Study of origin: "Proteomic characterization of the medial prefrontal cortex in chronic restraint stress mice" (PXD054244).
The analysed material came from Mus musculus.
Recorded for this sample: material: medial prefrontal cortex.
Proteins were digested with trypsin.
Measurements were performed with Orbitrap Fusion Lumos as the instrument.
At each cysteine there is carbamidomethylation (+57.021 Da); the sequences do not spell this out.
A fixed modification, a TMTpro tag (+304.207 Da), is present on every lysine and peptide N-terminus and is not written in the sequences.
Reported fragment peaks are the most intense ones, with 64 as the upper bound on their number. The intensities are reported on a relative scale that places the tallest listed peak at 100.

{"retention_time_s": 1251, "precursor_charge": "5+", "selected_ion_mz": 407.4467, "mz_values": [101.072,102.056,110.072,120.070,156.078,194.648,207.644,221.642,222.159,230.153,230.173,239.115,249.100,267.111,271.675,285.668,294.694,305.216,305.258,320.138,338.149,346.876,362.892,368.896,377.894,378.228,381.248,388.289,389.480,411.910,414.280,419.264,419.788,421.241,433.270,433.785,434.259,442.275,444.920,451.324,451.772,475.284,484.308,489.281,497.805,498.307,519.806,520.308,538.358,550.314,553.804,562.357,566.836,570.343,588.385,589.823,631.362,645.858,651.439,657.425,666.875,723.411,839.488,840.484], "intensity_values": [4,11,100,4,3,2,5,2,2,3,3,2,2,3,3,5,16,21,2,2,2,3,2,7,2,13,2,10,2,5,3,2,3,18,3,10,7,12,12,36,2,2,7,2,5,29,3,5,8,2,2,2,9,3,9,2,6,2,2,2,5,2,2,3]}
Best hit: EKEHEALHK
Match confidence: 99%
Alternatives: none
Mods: only the fixed ones
Theoretical neutral mass: 2032.1887 Da
Matched intensity: 72%
Bond coverage: 8 of 8
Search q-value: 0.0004
Protein: Phosphatidylinositide phosphatase SAC2 (Inpp5f, Q8CDA1)
Interpreted peaks:
102.06 → Imm-E
110.07 → Imm-H
239.12 → int. EH-CO
249.10 → int. EH-H2O
267.11 → int. EH
294.69 → y2²⁺
305.22 → whole tag
320.14 → int. HEA-H2O
338.15 → int. HEA
346.88 → y6³⁺
378.23 → b4³⁺
421.24 → b5³⁺
433.79 → b2²⁺
434.26 → b1
442.28 → y5-H2O²⁺
444.92 → b6³⁺
451.32 → y1
498.31 → b3²⁺
519.81 → y6²⁺
562.36 → int. KE
566.84 → b4²⁺
588.39 → y2
631.36 → b5²⁺
666.88 → b6²⁺